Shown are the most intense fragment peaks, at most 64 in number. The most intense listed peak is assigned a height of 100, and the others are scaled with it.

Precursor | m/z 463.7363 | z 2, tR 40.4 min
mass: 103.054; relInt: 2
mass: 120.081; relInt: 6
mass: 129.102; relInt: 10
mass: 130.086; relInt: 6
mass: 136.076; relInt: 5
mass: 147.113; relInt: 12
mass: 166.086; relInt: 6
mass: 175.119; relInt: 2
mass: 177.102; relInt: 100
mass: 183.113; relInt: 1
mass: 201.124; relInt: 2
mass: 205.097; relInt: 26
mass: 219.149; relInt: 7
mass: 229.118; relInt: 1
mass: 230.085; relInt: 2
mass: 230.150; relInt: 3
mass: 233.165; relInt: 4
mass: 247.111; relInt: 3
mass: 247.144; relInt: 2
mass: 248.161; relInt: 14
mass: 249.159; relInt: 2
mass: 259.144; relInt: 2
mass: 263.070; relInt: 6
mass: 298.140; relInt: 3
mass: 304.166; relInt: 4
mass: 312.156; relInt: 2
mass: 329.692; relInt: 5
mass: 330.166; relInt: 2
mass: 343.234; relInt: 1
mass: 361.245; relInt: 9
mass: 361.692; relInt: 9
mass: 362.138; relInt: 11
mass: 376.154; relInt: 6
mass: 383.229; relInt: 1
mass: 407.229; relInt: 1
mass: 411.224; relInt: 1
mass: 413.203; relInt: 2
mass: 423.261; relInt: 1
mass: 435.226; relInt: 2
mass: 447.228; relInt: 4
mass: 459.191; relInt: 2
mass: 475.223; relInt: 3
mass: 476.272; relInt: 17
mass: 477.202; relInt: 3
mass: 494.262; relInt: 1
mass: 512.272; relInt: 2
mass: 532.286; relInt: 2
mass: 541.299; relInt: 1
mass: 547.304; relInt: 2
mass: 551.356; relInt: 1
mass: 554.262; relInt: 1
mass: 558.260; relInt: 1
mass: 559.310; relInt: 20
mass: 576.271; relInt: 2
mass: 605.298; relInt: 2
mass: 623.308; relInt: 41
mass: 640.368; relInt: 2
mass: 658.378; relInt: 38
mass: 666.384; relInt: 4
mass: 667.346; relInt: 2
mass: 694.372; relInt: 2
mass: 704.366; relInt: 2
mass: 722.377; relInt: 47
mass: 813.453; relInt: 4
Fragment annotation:
immonium F 120.081
y1-H2O 129.102
y1-NH3 130.086
y1 147.113
a2 177.102
int(DL-CO) 201.124
b2 205.097
int(FV-CO) 219.149
int(DL) 229.118
y2-H2O 230.150
int(VM[+15.9949]) 247.111
int(FV) 247.144
y2 248.161
int(M[+15.9949]D) 263.070
b3 304.166
y5^2 312.156
y6-CH4SO^2 329.692
int(DLT) 330.166
y3-H2O 343.234
y3 361.245
y6^2 361.692
int(VM[+15.9949]D) 362.138
int(M[+15.9949]DL) 376.154
y7^2 435.226
int(VM[+15.9949]DL) 475.223
y4 476.272
int(M[+15.9949]DLT) 477.202
y5-CH4SO 559.310
y5-H2O 605.298
y5 623.308
y6-CH4SO 658.378
y6-H2O 704.366
y6 722.377
Peptide candidates:
* GFVM[+15.9949]DLTK (prob. 99%)
Modified residues: oxidation on M4; Molecular formula: C41H67N9O13S; Monoisotopic mass: 925.4579 Da; Mass error: +0.2 ppm; Matched intensity: 86%; Bond coverage: 7 of 7; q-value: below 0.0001; Protein: N-terminal methylation protein (SMUL_2236, A0AA86ANE3); Protein positions: 89-96; Neutral mass: 925.458 Da; Order not shown by the fragments: none
Further peaks fit a co-eluting peptide: LFDKYIK (2+), giving y3 423.261, y4 551.356, y5 666.384, b5 667.346, y6 813.453

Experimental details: The study's record names Sulfurospirillum multivorans and Sulfurospirillum cavolei NBRC 109482. Protease: trypsin. Fragmentation by HCD; spectra measured on Orbitrap Fusion.